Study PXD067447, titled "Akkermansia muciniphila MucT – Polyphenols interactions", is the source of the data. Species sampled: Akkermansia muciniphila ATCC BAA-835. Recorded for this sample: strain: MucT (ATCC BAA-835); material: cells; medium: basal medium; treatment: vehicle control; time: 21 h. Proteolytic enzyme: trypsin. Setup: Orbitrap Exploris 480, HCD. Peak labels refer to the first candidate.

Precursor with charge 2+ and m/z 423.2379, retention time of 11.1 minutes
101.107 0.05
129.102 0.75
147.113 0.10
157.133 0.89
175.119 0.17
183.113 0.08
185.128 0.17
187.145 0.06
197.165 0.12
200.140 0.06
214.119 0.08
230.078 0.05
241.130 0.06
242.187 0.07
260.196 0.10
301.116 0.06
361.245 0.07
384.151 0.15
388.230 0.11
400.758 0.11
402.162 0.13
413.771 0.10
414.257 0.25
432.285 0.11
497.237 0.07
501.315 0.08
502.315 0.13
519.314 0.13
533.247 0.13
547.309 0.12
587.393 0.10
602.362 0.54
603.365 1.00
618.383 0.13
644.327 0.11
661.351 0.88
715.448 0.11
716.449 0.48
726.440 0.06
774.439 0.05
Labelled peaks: 147.113 (y1 +K), 260.196 (y2 +I), 361.245 (y3 +T), 432.285 (y4 +A), 547.309 (y5 +D), 661.351 (y6 +N), 774.439 (y7 +I), 185.128 (b2 +AI), 129.102 (y1-H2O), 644.327 (y6-NH3), 157.133 (a2), 301.116 (internal NDA), 402.162 (internal NDAT), 101.107 (K immonium)
Possible sequences:
#1 AINDATIK	90%
Chemical formula: C36H64N10O13
Explained intensity: 45%
Bond coverage: 7 of 7
Measured neutral mass: 844.461 Da
Residues the ladder does not order: none
Probable second peptide in the scan: KITLAAAR (2+, m/z 422.27): 175.119 (y1), 242.187 (b2), 388.230 (y4), 501.315 (y5), 602.362 (y6), 715.448 (y7)